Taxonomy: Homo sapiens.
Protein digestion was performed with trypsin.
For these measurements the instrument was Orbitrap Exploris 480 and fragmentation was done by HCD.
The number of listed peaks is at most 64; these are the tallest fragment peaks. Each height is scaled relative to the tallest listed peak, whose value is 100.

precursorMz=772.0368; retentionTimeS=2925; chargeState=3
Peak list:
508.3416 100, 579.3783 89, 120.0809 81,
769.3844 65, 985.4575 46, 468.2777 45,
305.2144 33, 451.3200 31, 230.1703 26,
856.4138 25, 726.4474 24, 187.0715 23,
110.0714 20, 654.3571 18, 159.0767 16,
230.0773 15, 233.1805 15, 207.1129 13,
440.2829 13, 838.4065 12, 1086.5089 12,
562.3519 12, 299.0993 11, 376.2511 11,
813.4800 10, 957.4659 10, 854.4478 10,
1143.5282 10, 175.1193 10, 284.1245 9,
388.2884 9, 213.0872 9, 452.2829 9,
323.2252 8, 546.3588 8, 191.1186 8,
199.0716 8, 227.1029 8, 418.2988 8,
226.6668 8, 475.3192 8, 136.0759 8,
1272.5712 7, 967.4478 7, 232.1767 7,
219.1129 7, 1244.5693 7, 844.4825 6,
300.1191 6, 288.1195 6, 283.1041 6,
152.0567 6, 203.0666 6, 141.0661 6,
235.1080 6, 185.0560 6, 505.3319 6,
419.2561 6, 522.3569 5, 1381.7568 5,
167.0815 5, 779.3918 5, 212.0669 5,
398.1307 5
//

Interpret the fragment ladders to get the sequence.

Precursor: m/z 772.0368; charge: 3+; neutral mass: 2313.089 Da.

y series, C-terminal end first, starting from the mass of water plus a proton (19.018):
y1 451.3200: +432.3022 = K(+304.21)
y2 508.3416: +57.0216 = G
y3 579.3783: +71.0367 = A
y4 726.4474: +147.0691 = F
y5 813.4800: +87.0326 = S
Interval from the last y ion to the full peptide (MH+): 1500.62 = a stretch that the mass alone does not identify

b ions: N-terminus first, starting mass one proton (1.007):
b1 468.2777: +467.2704 = Y with the terminal +304.21
b2 654.3571: +186.0794 = W
b3 769.3844: +115.0273 = D
b4 856.4138: +87.0294 = S
b5 985.4575: +129.0437 = E
b6 1086.5089: +101.0514 = T
b7 1143.5282: +57.0193 = G
b8 1272.5712: +129.0430 = E

The complement of y 813.4800 lies 229.05 from b 1272.5712: maybe D + N; order not shown

Sequence with mass gaps: (+304.21)-YWDSETGE<gap 229.05>SFAGK(+304.21).

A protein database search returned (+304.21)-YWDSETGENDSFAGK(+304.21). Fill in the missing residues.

ND weighs 229.070, for the gap of 229.05.
Total: 2313.105 Da calculated, 2313.089 Da from the precursor.

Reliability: very high, 99%
Fragment matches: 120.0809: imm. F, 136.0759: imm. Y, 141.0661: internal TG-H2O, 159.0767: internal TG, 185.0560: internal DS-H2O, 187.0715: internal GE, 191.1186: internal FA-CO, 203.0666: internal DS, 207.1129: internal SF-CO, 219.1129: internal FA, 230.0773: internal ND, 235.1080: internal SF, 288.1195: internal ETG, 305.2144: intact tag, 440.2829: a1, 451.3200: y1, 468.2777: b1, 508.3416: y2, 562.3519: y3-NH3, 579.3783: y3, 654.3571: b2, 726.4474: y4, 769.3844: b3, 813.4800: y5, 838.4065: b4-H2O, 856.4138: b4, 957.4659: a5, 967.4478: b5-H2O, 985.4575: b5, 1086.5089: b6, 1143.5282: b7, 1244.5693: a8, 1272.5712: b8